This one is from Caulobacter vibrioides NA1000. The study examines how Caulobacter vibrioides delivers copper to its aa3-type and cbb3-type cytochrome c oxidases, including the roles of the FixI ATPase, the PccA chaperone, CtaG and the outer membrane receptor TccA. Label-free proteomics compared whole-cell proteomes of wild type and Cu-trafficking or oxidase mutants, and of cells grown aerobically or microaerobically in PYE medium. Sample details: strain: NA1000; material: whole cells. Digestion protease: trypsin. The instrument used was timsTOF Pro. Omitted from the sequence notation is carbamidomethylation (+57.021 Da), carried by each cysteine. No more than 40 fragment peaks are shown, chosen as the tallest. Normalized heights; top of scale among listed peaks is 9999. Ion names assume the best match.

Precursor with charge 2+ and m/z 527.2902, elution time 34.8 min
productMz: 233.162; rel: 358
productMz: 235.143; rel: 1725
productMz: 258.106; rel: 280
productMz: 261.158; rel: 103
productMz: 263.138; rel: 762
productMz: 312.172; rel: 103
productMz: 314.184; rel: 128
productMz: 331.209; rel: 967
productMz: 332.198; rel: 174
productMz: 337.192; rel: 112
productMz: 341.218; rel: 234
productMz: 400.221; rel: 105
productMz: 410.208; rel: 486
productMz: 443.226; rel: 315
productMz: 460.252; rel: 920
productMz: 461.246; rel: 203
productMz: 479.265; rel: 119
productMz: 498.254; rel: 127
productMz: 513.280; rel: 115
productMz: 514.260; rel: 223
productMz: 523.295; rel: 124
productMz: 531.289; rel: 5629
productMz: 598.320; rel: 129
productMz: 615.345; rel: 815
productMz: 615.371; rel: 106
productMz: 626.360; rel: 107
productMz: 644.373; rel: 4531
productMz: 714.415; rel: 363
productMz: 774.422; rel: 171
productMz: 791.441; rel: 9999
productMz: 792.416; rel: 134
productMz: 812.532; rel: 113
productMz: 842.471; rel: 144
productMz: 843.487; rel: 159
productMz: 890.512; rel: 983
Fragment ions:
331.209 → y3 +GVR
460.252 → y4 +E
531.289 → y5 +A
644.373 → y6 +I
791.441 → y7 +F
890.512 → y8 +V
263.138 → b2 +YV
410.208 → b3 +F
523.295 → b4 +I
314.184 → y3-17
443.226 → y4-17
513.280 → y5-18
514.260 → y5-17
626.360 → y6-18
774.422 → y7-17
235.143 → a2
261.158 → internal FI
332.198 → internal FIA
Assignment: YVFIAEGVR (prob. 0.99)
PTMs: none
Molecular formula: C50H76N12O13
Calculated mass: 1052.5655 Da
Bond coverage: 6 of 8
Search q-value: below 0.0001
From protein: Electron transfer flavoprotein-ubiquinone oxidoreductase (fzeA, A0A0H3C7Z9)
Location: 185-193
Organism: Caulobacter vibrioides
Neutral mass: 1052.566 Da
Another precursor seems to contribute: VLQVPTLER (2+), giving b3 341.218, y5 615.345, y6 714.415, y7 842.471